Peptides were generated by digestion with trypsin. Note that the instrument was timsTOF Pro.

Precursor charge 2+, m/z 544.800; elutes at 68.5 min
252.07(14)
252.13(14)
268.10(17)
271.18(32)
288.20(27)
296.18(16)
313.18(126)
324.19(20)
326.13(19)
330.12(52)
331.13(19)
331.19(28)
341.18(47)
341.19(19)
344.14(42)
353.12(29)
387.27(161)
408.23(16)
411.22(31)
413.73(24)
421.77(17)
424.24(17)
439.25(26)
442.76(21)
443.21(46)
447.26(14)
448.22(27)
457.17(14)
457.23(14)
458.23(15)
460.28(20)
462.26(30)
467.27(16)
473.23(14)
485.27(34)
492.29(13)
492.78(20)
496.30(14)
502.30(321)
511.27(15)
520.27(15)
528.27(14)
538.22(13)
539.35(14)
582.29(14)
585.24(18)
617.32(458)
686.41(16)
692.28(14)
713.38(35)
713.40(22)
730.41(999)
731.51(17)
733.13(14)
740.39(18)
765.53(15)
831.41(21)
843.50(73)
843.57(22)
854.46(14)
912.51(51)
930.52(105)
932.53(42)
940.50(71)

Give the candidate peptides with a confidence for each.
  SASILDDVLR (prob. 0.99)

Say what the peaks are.
271.18 y2-NH3 | 288.20 y2 | 341.18 b4-H2O | 344.14 LDD internal | 387.27 y3 | 413.73 y7-NH3²⁺ | 443.21 LDDV internal | 457.23 ILDD internal | 485.27 y4-NH3 | 502.30 y4 | 617.32 y5 | 713.38 y6-NH3 | 730.41 y6 | 843.50 y7 | 912.51 y8-H2O | 930.52 y8